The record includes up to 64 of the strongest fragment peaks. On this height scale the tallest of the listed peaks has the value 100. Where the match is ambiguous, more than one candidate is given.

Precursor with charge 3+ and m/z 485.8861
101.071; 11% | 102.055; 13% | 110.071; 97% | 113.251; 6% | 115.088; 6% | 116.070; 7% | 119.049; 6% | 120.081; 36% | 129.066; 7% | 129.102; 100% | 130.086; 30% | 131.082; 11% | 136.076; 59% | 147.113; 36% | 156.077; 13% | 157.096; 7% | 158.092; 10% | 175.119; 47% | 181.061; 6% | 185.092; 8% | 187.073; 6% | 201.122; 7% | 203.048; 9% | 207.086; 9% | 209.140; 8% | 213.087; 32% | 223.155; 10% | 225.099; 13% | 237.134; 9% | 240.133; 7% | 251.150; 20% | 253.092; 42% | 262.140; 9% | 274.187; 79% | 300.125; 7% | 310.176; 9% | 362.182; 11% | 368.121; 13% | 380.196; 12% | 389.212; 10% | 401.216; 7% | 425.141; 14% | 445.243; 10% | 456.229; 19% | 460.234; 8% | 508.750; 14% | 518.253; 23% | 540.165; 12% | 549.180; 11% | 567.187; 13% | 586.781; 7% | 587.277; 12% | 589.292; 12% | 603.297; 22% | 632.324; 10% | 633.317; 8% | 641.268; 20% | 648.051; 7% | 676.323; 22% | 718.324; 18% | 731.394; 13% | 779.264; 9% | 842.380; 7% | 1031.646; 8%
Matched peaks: y1 +R = 175.119, y4 +GSH = 456.229, y5 +F = 603.297, y6 +D = 718.324, b2 +HL = 251.150, b5 +EM(+15.99)N = 641.268, y1-NH3 = 158.092, b3-H2O = 362.182, a2 = 223.155, immonium E = 102.055, immonium H = 110.071, immonium F = 120.081
Top hit: HLEM(+15.99)NPDFGSHR (99%)
Calculated mass: 1454.6361 Da | Matched intensity: 28% | Cleavages seen: 6 of 11 | Precursor neutral mass: 1454.636 Da | Order not fixed by the main ion series: H1-L2, E3-N5, G9-H11

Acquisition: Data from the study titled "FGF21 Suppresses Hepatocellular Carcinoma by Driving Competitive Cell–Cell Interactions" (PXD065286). The sample analysed here came from Canis lupus familiaris. Sample details: strain: MDCK; material: cells; genotype: FLAG-tagged ASK1 stable expression with tetracycline-inducible Scrib shRNA; extract: biotin switch, anti-FLAG immunoprecipitation of ASK1, trypsin digest. Enzyme used for proteolysis: trypsin. Instrument | Q Exactive.